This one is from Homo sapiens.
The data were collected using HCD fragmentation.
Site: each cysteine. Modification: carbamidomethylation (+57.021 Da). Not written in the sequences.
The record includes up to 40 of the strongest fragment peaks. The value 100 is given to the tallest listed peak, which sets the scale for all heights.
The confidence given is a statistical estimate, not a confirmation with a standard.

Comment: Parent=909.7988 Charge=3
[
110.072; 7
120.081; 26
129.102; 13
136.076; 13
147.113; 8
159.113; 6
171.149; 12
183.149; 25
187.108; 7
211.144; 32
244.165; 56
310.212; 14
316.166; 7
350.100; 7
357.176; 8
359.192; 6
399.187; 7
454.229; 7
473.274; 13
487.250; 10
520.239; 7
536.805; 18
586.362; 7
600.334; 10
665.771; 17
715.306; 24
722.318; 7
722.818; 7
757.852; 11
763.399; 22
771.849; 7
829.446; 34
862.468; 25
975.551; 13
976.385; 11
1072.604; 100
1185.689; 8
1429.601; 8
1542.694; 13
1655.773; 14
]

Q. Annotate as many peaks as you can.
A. {"y1 +K": 147.113, "y2 +P": 244.165, "y3 +D": 359.192, "y4 +Q": 487.250, "y5 +I": 600.334, "y6 +Y": 763.399, "y7 +V": 862.468, "y8 +L": 975.551, "y9 +P": 1072.604, "y9^2": 536.805, "y10 +I": 1185.689, "b2 +VS": 187.108, "b8": 976.385, "b12": 1429.601, "b12^2": 715.306, "b13 +L": 1542.694, "b13^2": 771.849, "b14 +I": 1655.773, "y1-H2O": 129.102, "a2": 159.113, "internal PL-CO": 183.149, "internal PL": 211.144, "internal PLV": 310.212, "internal SM(ox)D": 350.100, "internal LNE": 357.176, "internal PLNE": 454.229, "internal PLVY": 473.274, "internal YIQD": 520.239, "internal PLVYI": 586.362, "imm(H)": 110.072, "imm(F)": 120.081, "imm(Y)": 136.076}

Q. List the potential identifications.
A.
1. VSM(ox)DENFHPLNELIPLVYIQDPK (fairly high)

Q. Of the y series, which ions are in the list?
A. y1, y2, y3, y4, y5, y6, y7, y8, y9 and y10.

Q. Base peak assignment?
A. The peak at m/z 1072.604 is y9: the last 9 residues (PLVYIQDPK), charge 1+.